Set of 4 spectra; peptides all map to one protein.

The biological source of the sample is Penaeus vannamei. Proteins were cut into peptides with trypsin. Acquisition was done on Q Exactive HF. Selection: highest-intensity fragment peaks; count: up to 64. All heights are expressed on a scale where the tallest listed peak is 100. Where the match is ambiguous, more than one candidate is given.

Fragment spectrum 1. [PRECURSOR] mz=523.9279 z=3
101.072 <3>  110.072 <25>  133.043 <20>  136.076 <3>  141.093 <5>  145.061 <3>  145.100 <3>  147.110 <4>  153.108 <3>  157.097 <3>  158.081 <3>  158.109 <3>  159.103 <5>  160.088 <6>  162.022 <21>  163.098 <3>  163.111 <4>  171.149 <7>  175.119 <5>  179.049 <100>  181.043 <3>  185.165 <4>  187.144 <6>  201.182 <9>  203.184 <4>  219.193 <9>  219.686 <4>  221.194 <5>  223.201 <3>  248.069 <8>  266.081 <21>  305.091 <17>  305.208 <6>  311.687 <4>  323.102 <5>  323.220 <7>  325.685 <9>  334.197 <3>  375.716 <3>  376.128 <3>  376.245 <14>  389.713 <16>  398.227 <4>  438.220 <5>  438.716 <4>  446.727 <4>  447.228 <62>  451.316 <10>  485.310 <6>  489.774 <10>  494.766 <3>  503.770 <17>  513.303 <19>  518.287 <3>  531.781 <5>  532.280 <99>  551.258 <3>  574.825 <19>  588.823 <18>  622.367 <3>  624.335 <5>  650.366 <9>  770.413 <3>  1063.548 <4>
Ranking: {"(itraq8)-AHHQDLGLAGSC(cam)": "firm"}
Interpreted peaks:
101.072 <3>[immonium Q]  110.072 <25>[immonium H]  133.043 <20>[immonium C(cam)]  136.076 <3>[?]  141.093 <5>[?]  145.061 <3>[int. GS]  145.100 <3>[?]  147.110 <4>[?]  153.108 <3>[?]  157.097 <3>[?]  158.081 <3>[?]  158.109 <3>[?]  159.103 <5>[?]  160.088 <6>[?]  162.022 <21>[?]  163.098 <3>[?]  163.111 <4>[?]  171.149 <7>[?]  175.119 <5>[?]  179.049 <100>[y1]  181.043 <3>[?]  185.165 <4>[?]  187.144 <6>[?]  201.182 <9>[?]  203.184 <4>[?]  219.193 <9>[?]  219.686 <4>[?]  221.194 <5>[?]  223.201 <3>[?]  248.069 <8>[y2-H2O]  266.081 <21>[y2]  305.091 <17>[y3-H2O]  305.208 <6>[?]  311.687 <4>[?]  323.102 <5>[y3]  323.220 <7>[?]  325.685 <9>[b3++]  334.197 <3>[?]  375.716 <3>[?]  376.128 <3>[y4-H2O]  376.245 <14>[b1]  389.713 <16>[b4++]  398.227 <4>[?]  438.220 <5>[b5-H2O++]  438.716 <4>[b5-NH3++]  446.727 <4>[?]  447.228 <62>[b5++]  451.316 <10>[?]  485.310 <6>[a2]  489.774 <10>[?]  494.766 <3>[b6-H2O++]  503.770 <17>[b6++]  513.303 <19>[b2]  518.287 <3>[?]  531.781 <5>[?]  532.280 <99>[b7++]  551.258 <3>[?]  574.825 <19>[?]  588.823 <18>[b8++]  622.367 <3>[a3]  624.335 <5>[b9++]  650.366 <9>[b3]  770.413 <3>[?]  1063.548 <4>[b7]

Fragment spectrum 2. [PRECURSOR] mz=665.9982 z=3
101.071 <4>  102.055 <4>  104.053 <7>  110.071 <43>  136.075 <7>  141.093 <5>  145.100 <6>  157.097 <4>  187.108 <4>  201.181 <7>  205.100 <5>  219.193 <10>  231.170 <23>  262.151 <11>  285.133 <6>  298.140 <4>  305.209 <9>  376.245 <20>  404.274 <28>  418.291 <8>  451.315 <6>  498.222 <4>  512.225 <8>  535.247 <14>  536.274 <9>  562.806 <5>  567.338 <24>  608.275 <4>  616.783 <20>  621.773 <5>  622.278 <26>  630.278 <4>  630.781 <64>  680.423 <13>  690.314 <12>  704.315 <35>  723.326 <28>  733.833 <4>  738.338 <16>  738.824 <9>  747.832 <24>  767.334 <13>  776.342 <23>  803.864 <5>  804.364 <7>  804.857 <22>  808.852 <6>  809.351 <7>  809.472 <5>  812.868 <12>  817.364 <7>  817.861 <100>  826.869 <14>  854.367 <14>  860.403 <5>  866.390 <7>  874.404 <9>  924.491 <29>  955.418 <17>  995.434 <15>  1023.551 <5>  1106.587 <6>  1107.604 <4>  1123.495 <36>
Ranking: {"(itraq8)-AC(cam)SDQEQHFSGTLIV": "firm"}
Interpreted peaks:
101.071 <4>[immonium Q]  102.055 <4>[immonium E]  104.053 <7>[?]  110.071 <43>[immonium H]  136.075 <7>[?]  141.093 <5>[?]  145.100 <6>[?]  157.097 <4>[?]  187.108 <4>[?]  201.181 <7>[?]  205.100 <5>[?]  219.193 <10>[?]  231.170 <23>[y2]  262.151 <11>[?]  285.133 <6>[int. HF]  298.140 <4>[?]  305.209 <9>[tag ion]  376.245 <20>[b1]  404.274 <28>[?]  418.291 <8>[?]  451.315 <6>[?]  498.222 <4>[?]  512.225 <8>[?]  535.247 <14>[?]  536.274 <9>[b2]  562.806 <5>[?]  567.338 <24>[?]  608.275 <4>[?]  616.783 <20>[?]  621.773 <5>[b8-H2O++]  622.278 <26>[?]  630.278 <4>[?]  630.781 <64>[b8++]  680.423 <13>[?]  690.314 <12>[?]  704.315 <35>[b9++]  723.326 <28>[?]  733.833 <4>[?]  738.338 <16>[b4]  738.824 <9>[b10-H2O++]  747.832 <24>[b10++]  767.334 <13>[b11-H2O++]  776.342 <23>[b11++]  803.864 <5>[?]  804.364 <7>[?]  804.857 <22>[?]  808.852 <6>[?]  809.351 <7>[?]  809.472 <5>[?]  812.868 <12>[?]  817.364 <7>[?]  817.861 <100>[b12-H2O++]  826.869 <14>[b12++]  854.367 <14>[?]  860.403 <5>[?]  866.390 <7>[b5]  874.404 <9>[b13-H2O++]  924.491 <29>[?]  955.418 <17>[?]  995.434 <15>[b6]  1023.551 <5>[?]  1106.587 <6>[?]  1107.604 <4>[?]  1123.495 <36>[b7]

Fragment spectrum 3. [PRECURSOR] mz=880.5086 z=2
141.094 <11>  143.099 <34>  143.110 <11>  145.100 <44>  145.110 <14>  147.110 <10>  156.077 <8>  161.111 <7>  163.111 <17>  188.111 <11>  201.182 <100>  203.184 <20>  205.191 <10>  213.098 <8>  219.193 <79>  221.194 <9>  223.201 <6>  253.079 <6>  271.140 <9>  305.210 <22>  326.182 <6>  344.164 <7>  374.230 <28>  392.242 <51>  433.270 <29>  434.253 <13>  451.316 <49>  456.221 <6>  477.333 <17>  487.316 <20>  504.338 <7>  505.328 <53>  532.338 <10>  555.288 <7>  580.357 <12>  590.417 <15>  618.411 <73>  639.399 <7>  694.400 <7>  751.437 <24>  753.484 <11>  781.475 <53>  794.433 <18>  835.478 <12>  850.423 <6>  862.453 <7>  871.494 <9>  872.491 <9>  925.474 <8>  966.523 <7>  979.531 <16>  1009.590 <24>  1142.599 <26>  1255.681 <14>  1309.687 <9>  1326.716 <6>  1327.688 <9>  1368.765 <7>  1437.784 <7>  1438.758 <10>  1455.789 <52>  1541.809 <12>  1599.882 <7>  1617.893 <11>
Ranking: {"(itraq8)-SLLYVEGNEK(itraq8)": "firm"}
Interpreted peaks:
141.094 <11>[?]  143.099 <34>[?]  143.110 <11>[?]  145.100 <44>[?]  145.110 <14>[?]  147.110 <10>[?]  156.077 <8>[?]  161.111 <7>[?]  163.111 <17>[?]  188.111 <11>[?]  201.182 <100>[?]  203.184 <20>[?]  205.191 <10>[?]  213.098 <8>[?]  219.193 <79>[?]  221.194 <9>[?]  223.201 <6>[?]  253.079 <6>[?]  271.140 <9>[?]  305.210 <22>[tag ion]  326.182 <6>[?]  344.164 <7>[?]  374.230 <28>[?]  392.242 <51>[b1]  433.270 <29>[?]  434.253 <13>[?]  451.316 <49>[y1]  456.221 <6>[?]  477.333 <17>[a2]  487.316 <20>[b2-H2O]  504.338 <7>[?]  505.328 <53>[b2]  532.338 <10>[?]  555.288 <7>[?]  580.357 <12>[y2]  590.417 <15>[a3]  618.411 <73>[b3]  639.399 <7>[?]  694.400 <7>[y3]  751.437 <24>[?]  753.484 <11>[?]  781.475 <53>[b4]  794.433 <18>[?]  835.478 <12>[?]  850.423 <6>[?]  862.453 <7>[y5-H2O]  871.494 <9>[parent-H2O++]  872.491 <9>[?]  925.474 <8>[?]  966.523 <7>[?]  979.531 <16>[y6]  1009.590 <24>[b6]  1142.599 <26>[y7]  1255.681 <14>[y8]  1309.687 <9>[b9]  1326.716 <6>[?]  1327.688 <9>[?]  1368.765 <7>[y9]  1437.784 <7>[?]  1438.758 <10>[?]  1455.789 <52>[?]  1541.809 <12>[?]  1599.882 <7>[?]  1617.893 <11>[?]

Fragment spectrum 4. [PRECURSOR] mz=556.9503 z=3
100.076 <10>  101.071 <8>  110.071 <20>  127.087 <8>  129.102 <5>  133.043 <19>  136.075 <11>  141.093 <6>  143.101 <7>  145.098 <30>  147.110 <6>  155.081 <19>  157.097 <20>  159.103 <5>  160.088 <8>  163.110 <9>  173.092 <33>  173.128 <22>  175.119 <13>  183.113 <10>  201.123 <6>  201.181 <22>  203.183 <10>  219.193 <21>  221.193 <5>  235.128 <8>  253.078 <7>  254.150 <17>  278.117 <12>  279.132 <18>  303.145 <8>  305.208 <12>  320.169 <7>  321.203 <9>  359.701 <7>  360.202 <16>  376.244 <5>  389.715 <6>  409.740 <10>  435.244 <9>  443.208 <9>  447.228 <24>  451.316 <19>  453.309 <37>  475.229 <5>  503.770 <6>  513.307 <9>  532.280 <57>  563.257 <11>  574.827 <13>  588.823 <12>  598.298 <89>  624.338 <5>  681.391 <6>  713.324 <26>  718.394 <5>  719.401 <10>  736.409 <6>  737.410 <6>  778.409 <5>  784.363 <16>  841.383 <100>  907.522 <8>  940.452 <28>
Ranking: {"(itraq8)-AHHQDLGLAGSC(cam)V": "firm"}
Interpreted peaks:
100.076 <10>[y1-H2O]  101.071 <8>[immonium Q]  110.071 <20>[immonium H]  127.087 <8>[?]  129.102 <5>[?]  133.043 <19>[immonium C(cam)]  136.075 <11>[?]  141.093 <6>[?]  143.101 <7>[?]  145.098 <30>[?]  147.110 <6>[?]  155.081 <19>[?]  157.097 <20>[?]  159.103 <5>[?]  160.088 <8>[?]  163.110 <9>[?]  173.092 <33>[?]  173.128 <22>[?]  175.119 <13>[?]  183.113 <10>[?]  201.123 <6>[?]  201.181 <22>[?]  203.183 <10>[?]  219.193 <21>[?]  221.193 <5>[?]  235.128 <8>[?]  253.078 <7>[?]  254.150 <17>[?]  278.117 <12>[y2]  279.132 <18>[?]  303.145 <8>[?]  305.208 <12>[?]  320.169 <7>[?]  321.203 <9>[?]  359.701 <7>[?]  360.202 <16>[?]  376.244 <5>[b1]  389.715 <6>[b4++]  409.740 <10>[?]  435.244 <9>[?]  443.208 <9>[?]  447.228 <24>[b5++]  451.316 <19>[?]  453.309 <37>[?]  475.229 <5>[?]  503.770 <6>[b6++]  513.307 <9>[b2]  532.280 <57>[b7++]  563.257 <11>[?]  574.827 <13>[?]  588.823 <12>[b8++]  598.298 <89>[?]  624.338 <5>[b9++]  681.391 <6>[?]  713.324 <26>[?]  718.394 <5>[?]  719.401 <10>[?]  736.409 <6>[?]  737.410 <6>[?]  778.409 <5>[?]  784.363 <16>[?]  841.383 <100>[?]  907.522 <8>[?]  940.452 <28>[?]

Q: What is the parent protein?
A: Collagen IV NC1 domain-containing protein (C7M84_013054, A0A3R7QIQ8).

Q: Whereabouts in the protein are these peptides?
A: ACSDQEQHFSGTLIV (276-290), SLLYVEGNEK (313-322), AHHQDLGLAGSC (323-334), AHHQDLGLAGSCV (323-335).

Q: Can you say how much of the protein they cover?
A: Coverage by residue: 38 of 993 (4%).